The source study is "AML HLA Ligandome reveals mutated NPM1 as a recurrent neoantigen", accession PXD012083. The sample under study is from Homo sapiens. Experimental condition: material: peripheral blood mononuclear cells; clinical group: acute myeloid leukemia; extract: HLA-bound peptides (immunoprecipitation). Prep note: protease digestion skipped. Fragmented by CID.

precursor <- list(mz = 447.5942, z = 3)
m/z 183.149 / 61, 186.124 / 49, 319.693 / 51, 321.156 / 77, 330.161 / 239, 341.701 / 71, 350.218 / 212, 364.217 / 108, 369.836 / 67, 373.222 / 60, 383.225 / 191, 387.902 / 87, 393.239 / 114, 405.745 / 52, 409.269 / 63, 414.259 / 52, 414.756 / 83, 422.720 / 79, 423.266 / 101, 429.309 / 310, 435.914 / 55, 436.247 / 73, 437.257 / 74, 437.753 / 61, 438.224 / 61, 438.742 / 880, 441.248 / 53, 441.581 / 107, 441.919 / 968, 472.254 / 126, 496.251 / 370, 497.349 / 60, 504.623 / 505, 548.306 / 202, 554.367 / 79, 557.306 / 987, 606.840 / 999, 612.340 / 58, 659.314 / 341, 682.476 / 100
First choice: KVGIVGKYGTRY (99%)
Precursor error: -0.3 ppm; Matched intensity: 58%; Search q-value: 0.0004; Species: Homo sapiens; Residues the ladder does not order: G3-I4, G9-Y12
Ion assignments:
m/z 183.149 / 61 <?>, 186.124 / 49 <internal GK>, 319.693 / 51 <?>, 321.156 / 77 <y2-NH3>, 330.161 / 239 <y5²⁺>, 341.701 / 71 <?>, 350.218 / 212 <?>, 364.217 / 108 <?>, 369.836 / 67 <?>, 373.222 / 60 <?>, 383.225 / 191 <?>, 387.902 / 87 <?>, 393.239 / 114 <?>, 405.745 / 52 <?>, 409.269 / 63 <?>, 414.259 / 52 <b8-H2O²⁺>, 414.756 / 83 <b8-NH3²⁺>, 422.720 / 79 <y7²⁺>, 423.266 / 101 <b8²⁺>, 429.309 / 310 <?>, 435.914 / 55 <?>, 436.247 / 73 <?>, 437.257 / 74 <?>, 437.753 / 61 <?>, 438.224 / 61 <?>, 438.742 / 880 <?>, 441.248 / 53 <?>, 441.581 / 107 <?>, 441.919 / 968 <parent-NH3³⁺>, 472.254 / 126 <y8²⁺>, 496.251 / 370 <y4>, 497.349 / 60 <b5>, 504.623 / 505 <?>, 548.306 / 202 <y10-H2O²⁺>, 554.367 / 79 <b6>, 557.306 / 987 <y10²⁺>, 606.840 / 999 <y11²⁺>, 612.340 / 58 <?>, 659.314 / 341 <y5>, 682.476 / 100 <?>